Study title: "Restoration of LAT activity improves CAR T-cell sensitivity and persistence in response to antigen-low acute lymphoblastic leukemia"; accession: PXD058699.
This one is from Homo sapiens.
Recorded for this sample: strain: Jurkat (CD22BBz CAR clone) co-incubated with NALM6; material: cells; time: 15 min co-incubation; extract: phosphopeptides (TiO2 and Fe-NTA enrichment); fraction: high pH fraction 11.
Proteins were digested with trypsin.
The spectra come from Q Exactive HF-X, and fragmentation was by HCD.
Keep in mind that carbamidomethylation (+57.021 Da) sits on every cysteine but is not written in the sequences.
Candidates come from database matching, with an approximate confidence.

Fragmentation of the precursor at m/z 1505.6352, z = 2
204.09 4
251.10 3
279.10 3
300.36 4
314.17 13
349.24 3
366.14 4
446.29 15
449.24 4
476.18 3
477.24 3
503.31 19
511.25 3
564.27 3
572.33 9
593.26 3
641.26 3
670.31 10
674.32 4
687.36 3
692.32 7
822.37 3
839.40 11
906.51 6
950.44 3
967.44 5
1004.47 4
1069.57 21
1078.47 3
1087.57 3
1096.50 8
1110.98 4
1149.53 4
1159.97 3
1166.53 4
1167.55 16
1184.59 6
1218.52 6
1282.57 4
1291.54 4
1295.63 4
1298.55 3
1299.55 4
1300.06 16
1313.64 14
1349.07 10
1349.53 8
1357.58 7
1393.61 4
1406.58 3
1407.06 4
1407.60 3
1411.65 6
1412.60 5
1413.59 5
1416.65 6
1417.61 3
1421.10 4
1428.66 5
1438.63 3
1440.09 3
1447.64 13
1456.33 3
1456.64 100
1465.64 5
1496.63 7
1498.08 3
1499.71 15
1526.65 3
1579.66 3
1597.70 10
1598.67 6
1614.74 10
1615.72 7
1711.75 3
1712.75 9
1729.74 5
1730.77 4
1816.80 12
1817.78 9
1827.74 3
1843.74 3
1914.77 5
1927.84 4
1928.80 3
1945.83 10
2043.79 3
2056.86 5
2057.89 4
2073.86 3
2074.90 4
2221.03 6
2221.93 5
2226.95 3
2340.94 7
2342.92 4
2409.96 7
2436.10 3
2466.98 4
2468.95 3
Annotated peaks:
YS internal	251.10
DY internal	279.10
b3	314.17
y3	349.24
y4	446.29
a4	449.24
b4	477.24
y5	503.31
b5	564.27
y6-H3PO4	572.33
y6	670.31
b6-H2O	674.32
y7-H3PO4	687.36
b6	692.32
b7-NH3	822.37
b7	839.40
y9-H3PO4	906.51
b8-NH3	950.44
b8	967.44
y9	1004.47
y10-H3PO4	1069.57
b9-H2O	1078.47
b9	1096.50
y20-H3PO4^2+	1110.98
y10-H2O	1149.53
y20^2+	1159.97
y10	1167.55
y11-H3PO4	1184.59
y22-H3PO4^2+	1218.52
y11	1282.57
b11	1298.55
b11 M+1	1299.55
y23-H3PO4^2+	1300.06
y12-H3PO4	1313.64
y23^2+	1349.07
y24-H3PO4^2+	1357.58
y12-H2O	1393.61
y24^2+	1406.58
b12	1413.59
y13-H3PO4	1428.66
precursor-H3PO4^2+	1456.64
precursor-H2O^2+	1496.63
y14-H3PO4	1499.71
y13	1526.65
y14-H2O	1579.66
y14	1597.70
y15-H3PO4	1614.74
y16-H3PO4	1729.74
y17-H3PO4	1816.80
y16	1827.74
b16	1843.74
y17	1914.77
y18-H3PO4	1945.83
y18	2043.79
y19-H3PO4	2073.86
b20	2340.94
b21-H3PO4	2409.96
b22-H3PO4	2466.98
Peptide: VVDYSQFQESDDADEDYGR[+6.0201]DS[+79.9663]GPPTK[+4.0251]
Confidence: high
Chemical formula: C117[13C]6H175[2H]4N32O54P; Mass error: +4.1 ppm; Cleavages seen: 19 of 25; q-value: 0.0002; Source protein: Nuclear ubiquitous casein and cyclin-dependent kinase substrate 1 (NUCKS1, Q9H1E3); Protein positions: 10-35; Taxon: Homo sapiens; Observed mass: 3009.256 Da; Residues the ladder does not order: D14-E15, G18-D20, P24-K26